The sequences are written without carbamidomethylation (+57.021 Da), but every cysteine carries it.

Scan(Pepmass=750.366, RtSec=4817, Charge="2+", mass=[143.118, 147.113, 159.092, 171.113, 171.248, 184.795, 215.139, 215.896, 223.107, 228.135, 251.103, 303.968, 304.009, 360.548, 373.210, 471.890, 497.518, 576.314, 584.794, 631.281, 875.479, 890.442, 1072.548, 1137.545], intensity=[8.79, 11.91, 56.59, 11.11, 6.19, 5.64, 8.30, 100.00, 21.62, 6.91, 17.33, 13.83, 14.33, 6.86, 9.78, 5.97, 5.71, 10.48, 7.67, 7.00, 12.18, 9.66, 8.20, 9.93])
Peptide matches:
#1 SYLNM(+15.99)DAIMNAIK | highly likely, 90%
Mods: oxidation on M5; Formula: C64H106N16O21S2; Monoisotopic mass: 1498.7160 Da; Explained intensity: 22%; Cleavages seen: 4 of 12; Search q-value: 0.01; Taxon: Danio rerio; Neutral mass: 1498.717 Da; Residues the ladder does not order: S1-Y2, L3-M5, D6-I8, M9-I12
What each peak is:
147.11  y1
576.31  y5
875.48  y8
251.10  b2
1072.55  y10-CH4SO
223.11  a2

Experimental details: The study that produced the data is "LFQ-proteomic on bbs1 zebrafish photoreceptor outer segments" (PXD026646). Taxonomy: Danio rerio. Experimental condition: material: photoreceptor outer segments (retina); genotype: bbs1 knockout; time: adult, 5 months; extract: sucrose gradient enriched outer segments. The peptides come from proteins digested with trypsin. Measured on Q Exactive HF (HCD).